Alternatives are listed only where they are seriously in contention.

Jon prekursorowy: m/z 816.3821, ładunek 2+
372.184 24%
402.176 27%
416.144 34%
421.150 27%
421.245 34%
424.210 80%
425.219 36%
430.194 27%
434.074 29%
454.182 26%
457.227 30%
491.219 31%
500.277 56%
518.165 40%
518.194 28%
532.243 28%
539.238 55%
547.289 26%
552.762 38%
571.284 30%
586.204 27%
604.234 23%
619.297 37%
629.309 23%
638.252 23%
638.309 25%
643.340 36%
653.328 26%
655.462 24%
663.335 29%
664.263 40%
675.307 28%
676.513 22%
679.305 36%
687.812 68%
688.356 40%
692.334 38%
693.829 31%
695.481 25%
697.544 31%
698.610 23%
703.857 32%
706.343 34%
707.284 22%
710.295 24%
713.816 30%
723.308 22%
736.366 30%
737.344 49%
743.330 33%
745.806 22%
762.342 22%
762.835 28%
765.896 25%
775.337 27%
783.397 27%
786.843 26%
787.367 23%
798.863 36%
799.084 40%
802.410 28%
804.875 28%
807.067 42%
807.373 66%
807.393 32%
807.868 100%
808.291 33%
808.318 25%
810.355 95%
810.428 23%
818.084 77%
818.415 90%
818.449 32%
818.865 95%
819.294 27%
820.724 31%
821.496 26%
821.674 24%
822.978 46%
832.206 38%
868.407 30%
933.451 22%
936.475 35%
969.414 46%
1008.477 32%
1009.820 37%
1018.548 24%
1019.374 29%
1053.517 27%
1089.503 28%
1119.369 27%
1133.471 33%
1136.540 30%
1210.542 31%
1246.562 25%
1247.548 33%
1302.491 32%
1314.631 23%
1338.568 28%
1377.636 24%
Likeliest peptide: ASVKNYEGMIDNYK
Estimated confidence: 90%
Modified residues: none | Elemental formula: C71H110N18O24S | Matched intensity: 18% | Order not shown by the fragments: A1-S2, K4-N5, E7-I10, N12-Y13
Annotated peaks:
807.868	precursor-17^2
424.210	y3
687.812	y11^2
807.373	precursor-18^2
500.277	b5
539.238	y4
737.344	y12^2
969.414	y8
679.305	y11-17^2
743.330	b13^2
663.335	b6

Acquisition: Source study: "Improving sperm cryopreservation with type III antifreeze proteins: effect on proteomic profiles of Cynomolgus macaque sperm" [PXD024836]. Experimental condition: organism: Macaca fascicularis; material: sperm. For digestion, trypsin was used. Note that the instrument was timsTOF Pro.